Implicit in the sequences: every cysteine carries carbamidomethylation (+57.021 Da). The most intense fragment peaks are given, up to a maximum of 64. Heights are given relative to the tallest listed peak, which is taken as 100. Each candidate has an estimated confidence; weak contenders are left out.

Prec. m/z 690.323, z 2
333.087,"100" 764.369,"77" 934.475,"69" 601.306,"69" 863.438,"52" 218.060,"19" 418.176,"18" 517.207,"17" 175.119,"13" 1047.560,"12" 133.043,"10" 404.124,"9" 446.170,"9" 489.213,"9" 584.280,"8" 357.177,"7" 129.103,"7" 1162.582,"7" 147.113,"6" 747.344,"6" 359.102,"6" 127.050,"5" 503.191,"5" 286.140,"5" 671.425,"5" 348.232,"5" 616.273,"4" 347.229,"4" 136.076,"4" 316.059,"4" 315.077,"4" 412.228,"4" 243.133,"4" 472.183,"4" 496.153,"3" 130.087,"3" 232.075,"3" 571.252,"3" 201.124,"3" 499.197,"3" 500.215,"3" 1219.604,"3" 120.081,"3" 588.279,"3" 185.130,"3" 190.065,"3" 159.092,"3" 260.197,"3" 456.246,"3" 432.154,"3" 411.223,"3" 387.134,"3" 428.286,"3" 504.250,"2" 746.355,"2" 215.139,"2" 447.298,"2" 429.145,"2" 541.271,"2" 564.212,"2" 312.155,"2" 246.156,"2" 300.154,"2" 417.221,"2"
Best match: CGDIAVYPSGNAR
Confidence in the match: very high, 99%
Elemental formula: C57H90N18O20S
Calculated mass: 1378.6299 Da
Intensity explained: 82%
Cleavages seen: 11 of 12
Protein's organism: Homo sapiens
Order taken from the database: G10-N11
Fragment ions:
333.087,"100" [b3] 764.369,"77" [y7] 934.475,"69" [y9] 601.306,"69" [y6] 863.438,"52" [y8] 218.060,"19" [b2] 418.176,"18" [a4] 517.207,"17" [b5] 175.119,"13" [y1] 1047.560,"12" [y10] 133.043,"10" [a1] 404.124,"9" [?] 446.170,"9" [b4] 489.213,"9" [a5] 584.280,"8" [y6-NH3] 357.177,"7" [GDIA internal] 129.103,"7" [?] 1162.582,"7" [y11] 147.113,"6" [?] 747.344,"6" [y7-NH3] 359.102,"6" [?] 127.050,"5" [?] 503.191,"5" [?] 286.140,"5" [GDI internal] 671.425,"5" [?] 348.232,"5" [?] 616.273,"4" [b6] 347.229,"4" [?] 136.076,"4" [Y immonium] 316.059,"4" [?] 315.077,"4" [b3-H2O] 412.228,"4" [?] 243.133,"4" [?] 472.183,"4" [?] 496.153,"3" [?] 130.087,"3" [?] 232.075,"3" [?] 571.252,"3" [?] 201.124,"3" [?] 499.197,"3" [b5-H2O] 500.215,"3" [?] 1219.604,"3" [y12] 120.081,"3" [?] 588.279,"3" [a6] 185.130,"3" [IA internal] 190.065,"3" [a2] 159.092,"3" [?] 260.197,"3" [?] 456.246,"3" [?] 432.154,"3" [?] 411.223,"3" [?] 387.134,"3" [?] 428.286,"3" [?] 504.250,"2" [y5] 746.355,"2" [y7-H2O] 215.139,"2" [?] 447.298,"2" [?] 429.145,"2" [?] 541.271,"2" [?] 564.212,"2" [?] 312.155,"2" [?] 246.156,"2" [y2] 300.154,"2" [DIA internal] 417.221,"2" [y4]

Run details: The biological material was derived from Homo sapiens. Sample conditions: material: liver tissue; method: LC-MS/MS, Q Exactive HF. The experiment used HCD for fragmentation.